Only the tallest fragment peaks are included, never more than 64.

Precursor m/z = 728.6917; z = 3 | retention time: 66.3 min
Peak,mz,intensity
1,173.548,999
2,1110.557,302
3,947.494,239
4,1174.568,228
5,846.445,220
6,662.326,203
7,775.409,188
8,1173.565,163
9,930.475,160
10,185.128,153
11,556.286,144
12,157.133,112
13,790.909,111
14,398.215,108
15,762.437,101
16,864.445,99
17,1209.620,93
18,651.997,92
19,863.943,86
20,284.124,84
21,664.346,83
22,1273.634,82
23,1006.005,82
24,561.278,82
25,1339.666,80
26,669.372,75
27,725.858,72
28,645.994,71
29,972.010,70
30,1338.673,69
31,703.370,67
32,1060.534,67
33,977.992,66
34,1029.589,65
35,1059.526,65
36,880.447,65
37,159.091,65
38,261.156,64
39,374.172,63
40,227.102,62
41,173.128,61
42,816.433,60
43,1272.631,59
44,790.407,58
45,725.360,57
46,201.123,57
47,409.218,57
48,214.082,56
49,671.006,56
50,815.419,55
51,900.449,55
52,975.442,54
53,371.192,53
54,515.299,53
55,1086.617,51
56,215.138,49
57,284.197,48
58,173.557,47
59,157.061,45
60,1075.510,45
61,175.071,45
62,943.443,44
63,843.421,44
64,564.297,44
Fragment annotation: 261.156 -> y2 +NK, 398.215 -> y3 +H, 561.278 -> y4 +Y, 662.326 -> y5 +T, 775.409 -> y6 +I, 846.445 -> y7 +A, 947.494 -> y8 +T, 1110.557 -> y9 +Y, 1209.620 -> y10 +V, 1338.673 -> y11 +E, 790.407 -> y13^2 +LQ, 863.943 -> y14^2 +F, 175.071 -> b2 +SS, 975.442 -> b9, 930.475 -> y8-17, 725.360 -> y12-17^2, 157.061 -> b2-18, 214.082 -> b3-18, 284.124 -> GPE internal, 371.192 -> LQE internal, 374.172 -> PEF internal, 725.858 -> y12-17^2 13C, 790.909 -> y13^2 13C, 864.445 -> y14^2 13C, 1339.666 -> y11 13C
Possible peptides:
#1 SSGPEFLQEVYTAITYHNK - firm
Chemical formula: C99H146N24O32
Matched intensity: 41%
Bond coverage: 13 of 18
Protein's organism: Mus musculus
Observed mass: 2183.053 Da
Order not shown by the fragments: G3-E5, L7-Q8, N18-K19

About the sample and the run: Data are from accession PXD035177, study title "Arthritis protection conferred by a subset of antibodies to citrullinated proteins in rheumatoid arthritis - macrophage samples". Sample origin: Mus musculus. Experimental condition: material: macrophage protein extract; treatment: LPS stimulation overnight; dose: 500 ng/ml LPS; extract: immunoprecipitation with biotinylated monoclonal antibody. The proteins were cleaved with trypsin. The mass spectrometer used was Orbitrap Fusion Lumos, with HCD as the fragmentation method.